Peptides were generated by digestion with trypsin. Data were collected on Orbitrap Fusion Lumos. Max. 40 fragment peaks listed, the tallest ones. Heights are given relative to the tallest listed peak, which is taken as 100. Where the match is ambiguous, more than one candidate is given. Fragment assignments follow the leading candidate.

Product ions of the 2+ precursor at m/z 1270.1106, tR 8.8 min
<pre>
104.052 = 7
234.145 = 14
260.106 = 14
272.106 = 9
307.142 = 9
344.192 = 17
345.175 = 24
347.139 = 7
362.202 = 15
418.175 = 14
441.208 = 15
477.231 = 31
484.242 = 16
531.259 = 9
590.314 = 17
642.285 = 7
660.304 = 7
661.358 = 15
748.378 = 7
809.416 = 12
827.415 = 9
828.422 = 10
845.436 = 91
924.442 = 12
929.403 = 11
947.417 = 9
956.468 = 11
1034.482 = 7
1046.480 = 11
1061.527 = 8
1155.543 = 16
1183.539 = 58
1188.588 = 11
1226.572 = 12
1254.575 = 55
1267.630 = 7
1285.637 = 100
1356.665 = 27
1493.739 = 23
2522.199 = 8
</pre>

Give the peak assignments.
y2 +SK 234.15 | y3 +Q 362.20 | y4 +D 477.23 | y5 +L 590.31 | y6 +A 661.36 | y7 +S 748.38 | y8 +P 845.44 | y12 1188.59 | y13 +P 1285.64 | y14 +A 1356.67 | y15 +H 1493.74 | y21++ 1061.53 | b4 418.18 | b5 +L 531.26 | b6 +E 660.30 | b9 +ETG 947.42 | b10 +V 1046.48 | b11 +H 1183.54 | b12 +A 1254.58 | y3-H2O 344.19 | y3-NH3 345.18 | y8-H2O 827.42 | y9-NH3 956.47 | y13-H2O 1267.63 | b3-H2O 272.11 | b6-H2O 642.29 | b9-H2O 929.40 | a11 1155.54 | int MQ 260.11 | int SMQ 347.14 | int PGASQ 441.21 | int PSALD 484.24 | Imm-M 104.05

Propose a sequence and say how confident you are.
ASMQLEETGVHAPGASQPSALDQSK
ID confidence: 0.99
Could also be: none found

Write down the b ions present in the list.
b4, b5, b6, b9, b10, b11 and b12.